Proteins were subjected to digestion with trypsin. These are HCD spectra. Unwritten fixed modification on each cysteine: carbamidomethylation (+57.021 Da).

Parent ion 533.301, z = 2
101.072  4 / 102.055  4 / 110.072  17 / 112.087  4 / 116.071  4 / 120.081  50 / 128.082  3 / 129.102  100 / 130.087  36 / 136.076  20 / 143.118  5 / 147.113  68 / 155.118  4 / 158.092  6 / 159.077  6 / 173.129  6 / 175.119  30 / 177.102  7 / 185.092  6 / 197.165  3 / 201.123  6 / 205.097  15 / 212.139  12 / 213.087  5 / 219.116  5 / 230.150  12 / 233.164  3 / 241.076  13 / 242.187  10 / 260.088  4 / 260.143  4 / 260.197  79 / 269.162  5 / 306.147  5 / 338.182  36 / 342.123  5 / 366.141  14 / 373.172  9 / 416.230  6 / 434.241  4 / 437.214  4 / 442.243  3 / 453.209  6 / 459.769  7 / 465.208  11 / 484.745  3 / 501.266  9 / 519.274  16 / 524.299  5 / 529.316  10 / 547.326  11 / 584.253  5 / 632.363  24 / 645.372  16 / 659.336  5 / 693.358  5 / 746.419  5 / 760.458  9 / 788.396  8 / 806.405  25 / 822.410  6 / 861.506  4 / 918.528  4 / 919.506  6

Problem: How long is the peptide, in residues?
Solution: Residue count: 10.

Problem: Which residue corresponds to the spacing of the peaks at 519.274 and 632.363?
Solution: Observed difference: 113.089. Matching residue: leucine or isoleucine (L/I). Residue mass: 113.084.

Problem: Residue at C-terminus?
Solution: The residue is lysine (K).

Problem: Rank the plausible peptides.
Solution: FGTKLGSDIK
Assignment confidence: firm
Lower-ranked matches: nothing close

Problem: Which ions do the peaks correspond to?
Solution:
y1 147.113
y2 260.197
y5 519.274
y5²⁺ 260.143
y6 632.363
y7 760.458
y8 861.506
y9 918.528
y9²⁺ 459.769
b2 205.097
b3 306.147
b4 434.241
b5 547.326
b8 806.405
y1-H2O 129.102
y1-NH3 130.087
y2-H2O 242.187
y5-H2O 501.266
b4-H2O 416.230
b5-H2O 529.316
b8-H2O 788.396
a2 177.102
parent-H2O²⁺ 524.299
GT internal 159.077
TK-H2O internal 212.139
TK internal 230.150
GSD internal 260.088
LGSD internal 373.172
imm(F) 120.081

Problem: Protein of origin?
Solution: 3-ketoacyl-CoA thiolase, mitochondrial (ACAA2, P42765), residues 134 to 143.

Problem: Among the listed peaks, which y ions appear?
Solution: y1, y2, y5, y6, y7, y8 and y9.

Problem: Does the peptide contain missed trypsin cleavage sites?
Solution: Cleavage did not occur after K4; the total is 1.